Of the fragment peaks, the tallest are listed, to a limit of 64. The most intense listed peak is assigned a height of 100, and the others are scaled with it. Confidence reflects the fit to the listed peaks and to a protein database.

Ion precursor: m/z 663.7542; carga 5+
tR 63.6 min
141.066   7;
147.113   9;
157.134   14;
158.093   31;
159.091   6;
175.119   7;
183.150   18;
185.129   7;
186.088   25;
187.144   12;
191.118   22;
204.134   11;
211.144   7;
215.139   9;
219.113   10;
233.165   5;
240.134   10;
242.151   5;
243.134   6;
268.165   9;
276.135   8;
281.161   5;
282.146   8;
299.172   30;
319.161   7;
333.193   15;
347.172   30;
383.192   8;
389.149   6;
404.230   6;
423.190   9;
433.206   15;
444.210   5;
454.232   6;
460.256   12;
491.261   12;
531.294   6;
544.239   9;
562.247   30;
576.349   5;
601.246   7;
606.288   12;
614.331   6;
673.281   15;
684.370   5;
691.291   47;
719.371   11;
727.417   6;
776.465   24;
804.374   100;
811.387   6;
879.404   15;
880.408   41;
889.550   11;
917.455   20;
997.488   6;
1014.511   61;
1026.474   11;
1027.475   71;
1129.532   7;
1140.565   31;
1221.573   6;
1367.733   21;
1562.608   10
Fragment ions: 157.13 is a2; 158.09 is y1-NH3; 175.12 is y1; 185.13 is b2; 576.35 is y5; 684.37 is y12²⁺; 776.47 is y7; 889.55 is y8; 1367.73 is y12
Best match: AIPGLDALSIGPNLYDVHTPDEHLSISSVKR
Certainty: 60%
Measured neutral mass: 3313.735 Da
Probably co-isolated: AFQLATINDPILEENDGK, 3+, precursor 663.34. Ions: 147.11 is y1; 204.13 is y2; 219.11 is b2; 319.16 is y3; 347.17 is b3; 433.21 is y4; 460.26 is b4; 531.29 is b5; 562.25 is y5; 691.29 is y6; 804.37 is y7; 917.46 is y8; 1014.51 is y9

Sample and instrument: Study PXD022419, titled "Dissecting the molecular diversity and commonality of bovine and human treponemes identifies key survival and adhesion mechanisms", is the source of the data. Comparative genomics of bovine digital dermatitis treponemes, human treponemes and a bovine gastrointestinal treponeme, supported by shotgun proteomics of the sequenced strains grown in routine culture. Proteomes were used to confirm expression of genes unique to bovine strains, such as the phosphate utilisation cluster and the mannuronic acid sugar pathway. Sample details: organism: Treponema phagedenis; material: cell pellet. The proteins underwent trypsin digestion. What were the spectra measured on? Q Exactive.